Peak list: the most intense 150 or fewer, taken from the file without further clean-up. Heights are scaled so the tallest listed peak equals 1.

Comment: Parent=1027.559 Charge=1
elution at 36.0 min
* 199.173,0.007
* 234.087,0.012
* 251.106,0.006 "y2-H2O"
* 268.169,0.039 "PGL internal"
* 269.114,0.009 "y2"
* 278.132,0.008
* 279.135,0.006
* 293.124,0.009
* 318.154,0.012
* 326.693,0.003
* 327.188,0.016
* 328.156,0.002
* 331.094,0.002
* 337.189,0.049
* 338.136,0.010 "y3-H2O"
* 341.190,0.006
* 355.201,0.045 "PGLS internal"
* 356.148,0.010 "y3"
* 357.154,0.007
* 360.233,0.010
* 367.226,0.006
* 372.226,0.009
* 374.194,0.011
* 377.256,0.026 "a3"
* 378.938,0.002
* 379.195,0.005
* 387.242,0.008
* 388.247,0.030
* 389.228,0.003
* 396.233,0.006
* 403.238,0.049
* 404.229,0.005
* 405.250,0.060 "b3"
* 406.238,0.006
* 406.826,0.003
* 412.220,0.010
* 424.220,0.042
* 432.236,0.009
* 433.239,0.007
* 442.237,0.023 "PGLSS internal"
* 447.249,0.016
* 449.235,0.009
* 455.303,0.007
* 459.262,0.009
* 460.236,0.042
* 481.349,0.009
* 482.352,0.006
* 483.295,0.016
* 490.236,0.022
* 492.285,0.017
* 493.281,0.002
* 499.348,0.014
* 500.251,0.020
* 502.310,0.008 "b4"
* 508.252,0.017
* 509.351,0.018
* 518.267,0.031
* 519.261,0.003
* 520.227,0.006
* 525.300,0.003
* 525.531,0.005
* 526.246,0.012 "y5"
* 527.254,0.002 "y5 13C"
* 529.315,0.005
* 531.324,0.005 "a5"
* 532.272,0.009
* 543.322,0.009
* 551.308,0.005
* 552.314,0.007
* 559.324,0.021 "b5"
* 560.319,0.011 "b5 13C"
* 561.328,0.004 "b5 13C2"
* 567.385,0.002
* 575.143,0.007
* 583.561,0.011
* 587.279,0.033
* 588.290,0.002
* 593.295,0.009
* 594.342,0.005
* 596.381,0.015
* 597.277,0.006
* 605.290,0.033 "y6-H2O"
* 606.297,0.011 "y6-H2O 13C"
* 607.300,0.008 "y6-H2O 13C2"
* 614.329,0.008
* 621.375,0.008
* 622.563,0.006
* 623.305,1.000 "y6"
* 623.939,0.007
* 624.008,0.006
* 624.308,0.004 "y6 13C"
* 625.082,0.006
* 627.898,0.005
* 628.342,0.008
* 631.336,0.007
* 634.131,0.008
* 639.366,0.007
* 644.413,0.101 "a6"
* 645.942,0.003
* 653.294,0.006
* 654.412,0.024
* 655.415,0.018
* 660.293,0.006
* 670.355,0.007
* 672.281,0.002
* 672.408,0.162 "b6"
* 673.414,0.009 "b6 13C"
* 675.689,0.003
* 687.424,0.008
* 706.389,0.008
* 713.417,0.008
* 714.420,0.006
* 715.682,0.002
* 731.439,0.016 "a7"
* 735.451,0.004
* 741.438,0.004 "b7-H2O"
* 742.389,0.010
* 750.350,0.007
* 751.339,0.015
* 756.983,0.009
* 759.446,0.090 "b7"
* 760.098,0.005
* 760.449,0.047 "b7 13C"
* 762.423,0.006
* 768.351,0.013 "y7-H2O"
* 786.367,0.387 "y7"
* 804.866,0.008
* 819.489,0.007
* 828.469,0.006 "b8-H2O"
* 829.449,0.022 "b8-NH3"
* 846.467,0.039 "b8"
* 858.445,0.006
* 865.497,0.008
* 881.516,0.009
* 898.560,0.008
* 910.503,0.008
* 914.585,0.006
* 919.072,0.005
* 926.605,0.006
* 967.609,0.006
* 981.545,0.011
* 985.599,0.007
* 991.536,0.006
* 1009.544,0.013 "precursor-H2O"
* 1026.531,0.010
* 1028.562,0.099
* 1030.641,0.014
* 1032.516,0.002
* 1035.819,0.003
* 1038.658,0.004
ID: KLYPGLSSY (confidence 0.99)
Formula: C49H74N10O14 | Intensity explained: 65% | Bond coverage: 7 of 8 | Precursor neutral mass: 1026.552 Da

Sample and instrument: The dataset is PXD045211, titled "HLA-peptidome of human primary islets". The specimen is from Homo sapiens. Sample details: material: pancreatic islets; clinical group: non-diabetic donor; treatment: none (untreated); extract: HLA class I-bound peptides (W6/32 immunoprecipitation). Digestion enzyme: none used. The data come from timsTOF SCP.